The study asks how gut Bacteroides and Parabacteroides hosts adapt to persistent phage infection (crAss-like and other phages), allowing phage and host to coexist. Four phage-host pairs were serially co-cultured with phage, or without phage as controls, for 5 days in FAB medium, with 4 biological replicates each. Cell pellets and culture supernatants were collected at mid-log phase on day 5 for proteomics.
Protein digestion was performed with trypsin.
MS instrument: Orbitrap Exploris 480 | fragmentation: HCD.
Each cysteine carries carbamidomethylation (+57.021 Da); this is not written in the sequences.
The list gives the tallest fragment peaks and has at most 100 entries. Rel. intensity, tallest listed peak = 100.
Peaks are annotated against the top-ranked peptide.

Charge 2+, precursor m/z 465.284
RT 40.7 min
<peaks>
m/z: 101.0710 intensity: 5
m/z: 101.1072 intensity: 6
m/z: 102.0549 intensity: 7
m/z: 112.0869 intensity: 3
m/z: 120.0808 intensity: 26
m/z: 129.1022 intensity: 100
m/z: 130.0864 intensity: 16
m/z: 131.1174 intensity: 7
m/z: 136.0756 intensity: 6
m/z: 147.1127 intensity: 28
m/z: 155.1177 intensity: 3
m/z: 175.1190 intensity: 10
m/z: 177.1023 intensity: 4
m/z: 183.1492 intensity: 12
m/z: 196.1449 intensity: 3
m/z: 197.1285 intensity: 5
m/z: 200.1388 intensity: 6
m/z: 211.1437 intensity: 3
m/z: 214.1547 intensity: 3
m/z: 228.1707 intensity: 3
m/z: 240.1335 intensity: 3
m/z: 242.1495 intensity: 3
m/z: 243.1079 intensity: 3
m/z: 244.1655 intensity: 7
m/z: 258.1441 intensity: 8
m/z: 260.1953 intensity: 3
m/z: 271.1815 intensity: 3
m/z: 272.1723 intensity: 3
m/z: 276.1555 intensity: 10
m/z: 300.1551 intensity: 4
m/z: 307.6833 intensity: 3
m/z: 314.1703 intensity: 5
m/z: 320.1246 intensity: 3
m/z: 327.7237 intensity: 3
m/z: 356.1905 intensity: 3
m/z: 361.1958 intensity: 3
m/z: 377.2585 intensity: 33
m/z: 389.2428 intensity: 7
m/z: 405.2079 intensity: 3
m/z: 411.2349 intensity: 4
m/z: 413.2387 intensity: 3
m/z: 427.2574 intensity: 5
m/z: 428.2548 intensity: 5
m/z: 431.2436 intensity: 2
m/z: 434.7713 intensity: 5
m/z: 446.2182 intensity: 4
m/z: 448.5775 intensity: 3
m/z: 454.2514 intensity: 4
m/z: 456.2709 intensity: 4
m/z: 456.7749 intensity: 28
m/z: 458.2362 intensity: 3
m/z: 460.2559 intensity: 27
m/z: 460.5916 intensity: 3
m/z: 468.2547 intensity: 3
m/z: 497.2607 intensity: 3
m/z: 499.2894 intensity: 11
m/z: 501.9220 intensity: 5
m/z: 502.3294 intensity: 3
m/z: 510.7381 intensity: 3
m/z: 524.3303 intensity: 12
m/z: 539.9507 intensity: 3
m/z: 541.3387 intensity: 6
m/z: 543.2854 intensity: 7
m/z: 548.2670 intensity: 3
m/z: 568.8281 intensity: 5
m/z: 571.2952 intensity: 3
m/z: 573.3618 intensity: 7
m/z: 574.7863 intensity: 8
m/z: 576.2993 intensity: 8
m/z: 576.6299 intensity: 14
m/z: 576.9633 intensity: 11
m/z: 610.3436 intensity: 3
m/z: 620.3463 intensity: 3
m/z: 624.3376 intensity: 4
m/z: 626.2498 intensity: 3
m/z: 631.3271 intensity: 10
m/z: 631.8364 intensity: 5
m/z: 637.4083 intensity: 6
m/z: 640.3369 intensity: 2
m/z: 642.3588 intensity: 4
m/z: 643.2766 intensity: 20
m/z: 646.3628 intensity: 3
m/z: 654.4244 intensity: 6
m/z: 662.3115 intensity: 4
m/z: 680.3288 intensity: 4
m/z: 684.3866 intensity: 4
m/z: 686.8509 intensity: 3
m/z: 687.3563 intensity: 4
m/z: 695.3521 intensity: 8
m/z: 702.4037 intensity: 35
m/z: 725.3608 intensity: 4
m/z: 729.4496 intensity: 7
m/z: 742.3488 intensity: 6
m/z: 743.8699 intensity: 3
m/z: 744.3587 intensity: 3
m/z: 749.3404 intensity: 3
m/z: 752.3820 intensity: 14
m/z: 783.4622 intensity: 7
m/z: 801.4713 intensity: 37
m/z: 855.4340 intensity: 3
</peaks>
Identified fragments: 147.1127 -> y1 +K; 276.1555 -> y2 +E; 389.2428 -> y3 +L; 502.3294 -> y4 +L; 573.3618 -> y5 +A; 702.4037 -> y6 +E; 801.4713 -> y7 +V; 228.1707 -> b2 +KV; 428.2548 -> b4 +EA; 541.3387 -> b5 +L; 654.4244 -> b6 +L; 783.4622 -> b7 +E; 129.1022 -> y1-H2O; 130.0864 -> y1-NH3; 258.1441 -> y2-H2O; 684.3866 -> y6-H2O; 211.1437 -> b2-NH3; 101.1072 -> a1; 456.7749 -> parent-NH3++; 300.1551 -> VEA internal; 314.1703 -> EAL internal; 413.2387 -> VEAL internal; 427.2574 -> EALL internal; 102.0549 -> imm E
Plausible peptides:
1) KVEALLEK: 90%
Calculated monoisotopic mass: 928.5593 Da
Intensity explained: 43%
Backbone bonds with an ion: 7 of 7
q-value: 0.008